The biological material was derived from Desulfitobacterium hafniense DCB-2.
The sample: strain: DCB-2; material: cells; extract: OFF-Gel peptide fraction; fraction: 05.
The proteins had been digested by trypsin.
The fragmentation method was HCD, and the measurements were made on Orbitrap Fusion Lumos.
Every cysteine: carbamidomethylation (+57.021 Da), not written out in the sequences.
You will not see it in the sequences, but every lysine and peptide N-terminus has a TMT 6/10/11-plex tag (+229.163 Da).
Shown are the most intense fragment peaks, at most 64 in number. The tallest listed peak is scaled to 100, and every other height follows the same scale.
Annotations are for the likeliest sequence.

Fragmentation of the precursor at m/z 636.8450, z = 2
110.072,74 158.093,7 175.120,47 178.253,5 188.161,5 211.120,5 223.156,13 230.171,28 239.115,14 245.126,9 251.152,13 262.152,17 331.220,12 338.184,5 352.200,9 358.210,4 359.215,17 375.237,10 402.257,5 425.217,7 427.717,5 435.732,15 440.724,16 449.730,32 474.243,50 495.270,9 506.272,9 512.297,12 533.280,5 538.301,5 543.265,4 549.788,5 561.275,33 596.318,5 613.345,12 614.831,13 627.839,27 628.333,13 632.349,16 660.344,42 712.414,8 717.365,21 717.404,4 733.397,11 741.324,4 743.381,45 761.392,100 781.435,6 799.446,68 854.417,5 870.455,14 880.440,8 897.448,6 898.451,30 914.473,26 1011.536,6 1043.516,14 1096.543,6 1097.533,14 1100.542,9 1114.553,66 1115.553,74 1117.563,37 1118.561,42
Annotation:
175.120	y1
262.152	y2
375.237	y3
512.297	y4
613.345	y5
712.414	y6
799.446	y7
914.473	y8
359.215	b1
474.243	b2
561.275	b3
660.344	b4
761.392	b5
898.451	b6
449.730	b6++
1011.536	b7
506.272	b7++
549.788	b8++
158.093	y1-NH3
245.126	y2-NH3
358.210	y3-NH3
495.270	y4-NH3
596.318	y5-NH3
781.435	y7-H2O
897.448	y8-NH3
543.265	b3-H2O
743.381	b5-H2O
880.440	b6-H2O
440.724	b6-H2O++
331.220	a1
533.280	a3
632.349	a4
733.397	a5
870.455	a6
627.839	precursor-H2O++
628.333	precursor-NH3++
211.120	internal-TH-CO
223.156	internal-HI-CO
239.115	internal-TH
251.152	internal-HI
338.184	internal-VTH
352.200	internal-THI
425.217	internal-SVTH
110.072	imm(H)
230.171	whole tag
What it could be:
1) EDSVTHISR, 99%
Modified residues: only the fixed ones
Matched intensity: 72%
Bond coverage: 8 of 8
Protein match: Putative signal transduction protein with CBS and DRTGG domains (Dhaf_2409, B8FTK3)
Protein positions: 265-273
Order not shown by the fragments: none